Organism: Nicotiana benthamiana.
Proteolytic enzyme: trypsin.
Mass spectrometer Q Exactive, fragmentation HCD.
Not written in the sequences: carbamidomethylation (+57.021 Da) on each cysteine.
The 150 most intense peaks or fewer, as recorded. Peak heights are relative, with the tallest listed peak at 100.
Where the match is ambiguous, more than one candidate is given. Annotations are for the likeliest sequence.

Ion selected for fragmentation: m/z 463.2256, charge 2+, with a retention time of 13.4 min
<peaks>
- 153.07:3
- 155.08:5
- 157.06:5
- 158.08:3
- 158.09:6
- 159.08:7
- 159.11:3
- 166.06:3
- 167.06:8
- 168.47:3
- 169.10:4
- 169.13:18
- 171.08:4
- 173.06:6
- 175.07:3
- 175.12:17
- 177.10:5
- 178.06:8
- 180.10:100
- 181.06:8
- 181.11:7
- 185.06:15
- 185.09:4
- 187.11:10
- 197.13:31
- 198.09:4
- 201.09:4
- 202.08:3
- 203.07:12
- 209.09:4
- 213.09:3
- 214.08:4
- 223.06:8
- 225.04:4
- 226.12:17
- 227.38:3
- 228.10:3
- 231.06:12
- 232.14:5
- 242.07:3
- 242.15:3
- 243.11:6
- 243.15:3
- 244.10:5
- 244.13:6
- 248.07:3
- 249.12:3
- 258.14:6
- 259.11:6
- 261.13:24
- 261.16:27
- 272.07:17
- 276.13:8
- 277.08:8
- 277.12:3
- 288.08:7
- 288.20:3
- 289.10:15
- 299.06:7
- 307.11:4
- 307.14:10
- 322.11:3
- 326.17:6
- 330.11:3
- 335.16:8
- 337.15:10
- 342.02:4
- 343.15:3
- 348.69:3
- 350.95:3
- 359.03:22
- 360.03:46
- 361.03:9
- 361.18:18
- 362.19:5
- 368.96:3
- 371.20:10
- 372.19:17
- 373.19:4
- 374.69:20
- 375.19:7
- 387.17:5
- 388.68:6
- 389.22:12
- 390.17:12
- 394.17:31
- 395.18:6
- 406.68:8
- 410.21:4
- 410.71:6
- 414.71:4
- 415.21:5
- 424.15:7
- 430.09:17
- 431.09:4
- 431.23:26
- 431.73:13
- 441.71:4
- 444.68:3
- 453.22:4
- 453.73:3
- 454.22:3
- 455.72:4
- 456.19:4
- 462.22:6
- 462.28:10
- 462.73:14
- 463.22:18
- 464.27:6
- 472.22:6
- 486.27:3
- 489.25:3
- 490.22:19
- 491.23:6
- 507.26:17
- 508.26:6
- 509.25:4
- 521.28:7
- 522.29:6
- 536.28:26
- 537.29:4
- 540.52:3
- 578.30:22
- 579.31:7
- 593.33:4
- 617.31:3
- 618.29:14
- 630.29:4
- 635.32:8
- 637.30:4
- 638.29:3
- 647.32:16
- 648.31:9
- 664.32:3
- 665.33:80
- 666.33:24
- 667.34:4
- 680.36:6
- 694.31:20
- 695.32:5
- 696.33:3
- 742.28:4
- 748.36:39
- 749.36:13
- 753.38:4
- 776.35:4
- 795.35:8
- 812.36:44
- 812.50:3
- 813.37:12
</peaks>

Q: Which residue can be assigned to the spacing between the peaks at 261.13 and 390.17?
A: The distance between the peaks is 129.04, which fits the residue mass of glutamate (E), 129.04.

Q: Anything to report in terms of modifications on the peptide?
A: Yes, it has oxidation on M2.

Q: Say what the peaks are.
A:
  261.16 y2 +NK
  389.22 y3 +Q
  536.28 y4 +F
  665.33 y5 +E
  812.36 y6 +M[Oxidation]
  406.68 y6++
  261.13 b2 +LM[Oxidation]
  390.17 b3 +E
  243.15 y2-H2O
  244.13 y2-NH3
  371.20 y3-H2O
  372.19 y3-NH3
  647.32 y5-H2O
  748.36 y6-CH4SO
  374.69 y6-CH4SO++
  197.13 b2-CH4SO
  326.17 b3-CH4SO
  431.23 prec-CH4SO++
  454.22 prec-H2O++
  424.15 int M[Oxidation]EF
  373.19 y3-NH3 iso1
  375.19 y6-CH4SO++ iso1
  431.73 prec-CH4SO++ iso1
  648.31 y5-H2O iso1
  666.33 y5 iso1
  667.34 y5 iso2
  749.36 y6-CH4SO iso1

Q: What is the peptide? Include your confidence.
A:
* LM[Oxidation]EFQNK (firm)